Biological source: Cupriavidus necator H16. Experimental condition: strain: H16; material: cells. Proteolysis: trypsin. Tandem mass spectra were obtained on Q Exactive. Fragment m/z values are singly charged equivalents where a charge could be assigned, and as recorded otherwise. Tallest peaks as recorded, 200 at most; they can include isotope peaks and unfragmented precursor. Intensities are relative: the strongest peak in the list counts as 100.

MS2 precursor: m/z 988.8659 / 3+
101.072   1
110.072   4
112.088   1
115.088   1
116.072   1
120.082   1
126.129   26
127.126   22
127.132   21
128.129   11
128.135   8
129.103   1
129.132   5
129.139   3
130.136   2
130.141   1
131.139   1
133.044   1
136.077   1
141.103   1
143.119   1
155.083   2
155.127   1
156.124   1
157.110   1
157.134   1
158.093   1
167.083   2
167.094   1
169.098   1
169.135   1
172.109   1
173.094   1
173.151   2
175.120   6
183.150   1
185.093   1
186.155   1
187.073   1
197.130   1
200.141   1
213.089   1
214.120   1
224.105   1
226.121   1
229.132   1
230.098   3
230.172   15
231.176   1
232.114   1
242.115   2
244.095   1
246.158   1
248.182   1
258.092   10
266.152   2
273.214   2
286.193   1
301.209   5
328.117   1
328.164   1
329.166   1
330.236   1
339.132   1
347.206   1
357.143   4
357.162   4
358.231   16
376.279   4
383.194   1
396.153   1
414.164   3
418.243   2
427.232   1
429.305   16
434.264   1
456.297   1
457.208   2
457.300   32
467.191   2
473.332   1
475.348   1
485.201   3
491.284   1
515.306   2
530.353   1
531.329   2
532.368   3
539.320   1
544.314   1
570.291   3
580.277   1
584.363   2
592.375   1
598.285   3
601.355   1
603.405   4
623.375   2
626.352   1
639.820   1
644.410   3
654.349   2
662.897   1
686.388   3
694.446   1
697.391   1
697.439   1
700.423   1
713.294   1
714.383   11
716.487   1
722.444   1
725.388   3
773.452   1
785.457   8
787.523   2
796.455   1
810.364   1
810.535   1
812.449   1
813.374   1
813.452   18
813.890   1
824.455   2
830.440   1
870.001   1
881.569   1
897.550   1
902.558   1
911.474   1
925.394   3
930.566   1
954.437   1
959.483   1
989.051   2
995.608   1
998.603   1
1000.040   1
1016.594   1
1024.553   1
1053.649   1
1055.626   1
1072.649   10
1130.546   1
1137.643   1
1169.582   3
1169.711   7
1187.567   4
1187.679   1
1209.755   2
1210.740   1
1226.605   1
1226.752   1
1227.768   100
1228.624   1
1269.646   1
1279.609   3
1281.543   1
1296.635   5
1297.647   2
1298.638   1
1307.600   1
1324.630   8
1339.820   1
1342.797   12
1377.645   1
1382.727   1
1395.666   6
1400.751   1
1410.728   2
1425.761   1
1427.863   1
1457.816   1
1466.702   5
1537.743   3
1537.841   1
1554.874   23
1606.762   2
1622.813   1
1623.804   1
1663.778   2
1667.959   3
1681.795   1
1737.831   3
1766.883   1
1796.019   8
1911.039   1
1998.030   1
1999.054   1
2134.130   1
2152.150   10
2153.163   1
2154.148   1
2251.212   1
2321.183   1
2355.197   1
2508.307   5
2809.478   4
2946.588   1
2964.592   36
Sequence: (tmt)-AGVPC(cam)VPGSDGALPDDPK(tmt)EILATAR - 99%
Modified residues: a TMT 6/10/11-plex tag on the N-terminus, carbamidomethylation on C5 and a TMT 6/10/11-plex tag on K18
Calculated mass: 2963.5792 Da
Precursor error: -1.1 ppm
Intensity explained: 74%
Bonds covered: 20 of 24
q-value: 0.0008
Protein match: Biotin carboxylase (accC2, Q0K6X4)
Location: 126-150
Protein's organism: Cupriavidus necator
Precursor neutral mass: 2963.576 Da
Annotation:
ion	m/z
y9	1227.768
p	2964.592
b3	457.300
reporter ion	126.129
y12	1554.874
reporter ion	127.126
reporter ion	127.132
b6	813.452
a3	429.305
b2	358.231
whole tag	230.172
y10	1342.797
b5	714.383
reporter ion	128.129
y19	2152.150
internal-PC(cam)	258.092
a6	785.457
y15	1796.019
reporter ion	128.135
y1	175.120
y22	2508.307
reporter ion	129.132
b1	301.209
internal-PGSD	357.143
internal-VPC(cam)	357.162
b16	1737.831
reporter ion	129.139
y13	1667.959
internal-PGSDG	414.164
internal-PGSDGA	485.201
y6	644.410
a5	686.388
b10	1169.582
internal-PC(cam)-CO	230.098
internal-PGS	242.115
b13	1410.728
internal-PK(tmt)E	584.363
a1	273.214
y4	418.243
y5	531.329
y9-H2O	1209.755
internal-PG	155.083
reporter ion	130.136
y19-H2O	2134.130
y7	773.452
y9-NH3	1210.740
y3	347.206
a2	330.236
internal-PDDPK(tmt)E	911.474
y1-NH3	158.093
whole tag isotope	231.176
reporter ion	131.139
y12-NH3	1537.841
y16	1911.039
y2	246.158
y20	2251.212
internal-VP	197.130
reporter ion	130.141
y19 isotope	2153.163
internal-PK(tmt)EILA	881.569
internal-PDD	328.117
b19	2321.183
y11	1457.816
internal-PK(tmt)EIL	810.535
internal-DGA	244.095
y14(2+)	870.001
a13	1382.727
internal-VP-CO	169.135
y2-NH3	229.132
b11	1226.605
internal-PGS-H2O	224.105
b15 isotope	1623.804
y19 2nd isotope	2154.148
internal-PD	213.089
internal-AT	173.094
imm C(cam)	133.044
y10-H2O(2+)	662.897
imm R-NH3	112.088
internal-PD-CO	185.093
y1-H2O	157.110
b15	1622.813